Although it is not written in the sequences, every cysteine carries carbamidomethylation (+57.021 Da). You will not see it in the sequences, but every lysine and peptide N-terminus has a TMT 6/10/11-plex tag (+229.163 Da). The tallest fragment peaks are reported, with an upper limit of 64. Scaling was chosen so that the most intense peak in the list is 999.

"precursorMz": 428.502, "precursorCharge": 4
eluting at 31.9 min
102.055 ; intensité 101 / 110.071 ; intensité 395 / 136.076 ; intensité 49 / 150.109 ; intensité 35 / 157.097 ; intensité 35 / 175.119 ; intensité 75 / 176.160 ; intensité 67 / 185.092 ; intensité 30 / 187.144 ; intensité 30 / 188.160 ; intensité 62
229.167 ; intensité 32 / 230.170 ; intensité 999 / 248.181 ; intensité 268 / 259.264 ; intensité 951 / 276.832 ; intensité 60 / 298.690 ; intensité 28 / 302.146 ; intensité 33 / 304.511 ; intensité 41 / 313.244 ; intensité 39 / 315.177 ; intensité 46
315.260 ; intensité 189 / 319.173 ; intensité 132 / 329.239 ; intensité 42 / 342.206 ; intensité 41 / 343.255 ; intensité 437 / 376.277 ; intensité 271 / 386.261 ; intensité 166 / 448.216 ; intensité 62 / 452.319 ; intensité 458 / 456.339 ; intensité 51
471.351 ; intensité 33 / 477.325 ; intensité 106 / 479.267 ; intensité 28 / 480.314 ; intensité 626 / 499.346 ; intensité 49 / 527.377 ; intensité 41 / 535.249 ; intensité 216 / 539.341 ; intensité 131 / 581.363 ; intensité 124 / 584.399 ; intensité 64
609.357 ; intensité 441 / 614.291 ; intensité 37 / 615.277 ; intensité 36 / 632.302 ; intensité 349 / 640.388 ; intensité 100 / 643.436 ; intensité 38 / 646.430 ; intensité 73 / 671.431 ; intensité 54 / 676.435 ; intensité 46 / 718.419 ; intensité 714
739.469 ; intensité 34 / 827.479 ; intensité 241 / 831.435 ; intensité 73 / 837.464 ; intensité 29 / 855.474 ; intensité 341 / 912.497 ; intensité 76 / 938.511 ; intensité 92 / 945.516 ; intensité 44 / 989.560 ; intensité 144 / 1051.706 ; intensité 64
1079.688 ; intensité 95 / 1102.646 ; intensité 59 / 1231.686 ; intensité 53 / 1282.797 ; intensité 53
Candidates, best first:
  LHELKPSEGSR (secure, 99%)
Modifications: only the fixed ones | Elemental formula: C69[13C]8H129N19[15N]2O22 | Share of listed intensity explained: 50% | Protein: Large ribosomal subunit protein uL15 (rplO, P19946) | Species: Bacillus subtilis | Precursor neutral mass: 1709.979 Da | Order taken from the database: G9-S10
Identified fragments:
mz,ion
230.170,tag ion
480.314,b2+
452.319,a2+
609.357,b3+
343.255,b1+
110.071,immonium H
632.302,y6+
535.249,y5+
315.260,a1+
989.560,y7+
319.173,y3+
581.363,a3+
102.055,immonium E
175.119,y1+
448.216,y4+
1102.646,y8+
1231.686,y9+
614.291,y6-H2O+
615.277,y6-NH3+
302.146,y3-NH3+

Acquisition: Taxonomy: Bacillus subtilis PY79. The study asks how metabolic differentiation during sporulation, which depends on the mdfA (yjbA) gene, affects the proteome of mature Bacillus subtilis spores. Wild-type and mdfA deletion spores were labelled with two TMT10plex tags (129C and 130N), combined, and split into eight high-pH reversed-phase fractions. Enzyme: trypsin. Source instrument: Orbitrap Fusion.